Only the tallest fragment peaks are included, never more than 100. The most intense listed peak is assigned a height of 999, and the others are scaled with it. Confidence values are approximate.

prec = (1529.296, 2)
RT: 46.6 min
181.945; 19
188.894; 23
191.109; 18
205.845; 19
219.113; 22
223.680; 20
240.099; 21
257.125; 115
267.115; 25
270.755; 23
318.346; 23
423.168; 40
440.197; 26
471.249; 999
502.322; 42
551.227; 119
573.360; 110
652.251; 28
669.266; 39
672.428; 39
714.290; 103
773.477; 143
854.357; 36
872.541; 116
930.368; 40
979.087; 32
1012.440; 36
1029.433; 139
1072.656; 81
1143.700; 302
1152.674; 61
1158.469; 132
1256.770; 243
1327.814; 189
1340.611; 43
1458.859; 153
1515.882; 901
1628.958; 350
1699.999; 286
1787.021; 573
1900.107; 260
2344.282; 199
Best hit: YMQQYTDVELSALGMAIATVVTVAEILK - very strong
Molecular formula: C137H225N31O43S2
Share of listed intensity explained: 76%
Backbone bonds with an ion: 20 of 27
Species: Arabidopsis thaliana
Measured neutral mass: 3056.577 Da
Order taken from the database: Y1-Q3, T6-D7, T19-V20, E25-K28
Peaks accounted for:
502.322	y4
573.360	y5
672.428	y6
773.477	y7
872.541	y8
1072.656	y10
1143.700	y11
1256.770	y12
1327.814	y13
1458.859	y14
1515.882	y15
1628.958	y16
1699.999	y17
1787.021	y18
1900.107	y19
2344.282	y23
423.168	b3
551.227	b4
714.290	b5
930.368	b7
1029.433	b8
1158.469	b9
267.115	a2
257.125	internal-QQ

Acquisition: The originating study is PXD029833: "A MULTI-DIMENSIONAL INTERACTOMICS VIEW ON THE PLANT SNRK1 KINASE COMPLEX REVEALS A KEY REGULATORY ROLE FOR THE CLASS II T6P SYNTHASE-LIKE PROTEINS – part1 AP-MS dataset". Material from Arabidopsis thaliana was analysed. The sample was digested using trypsin.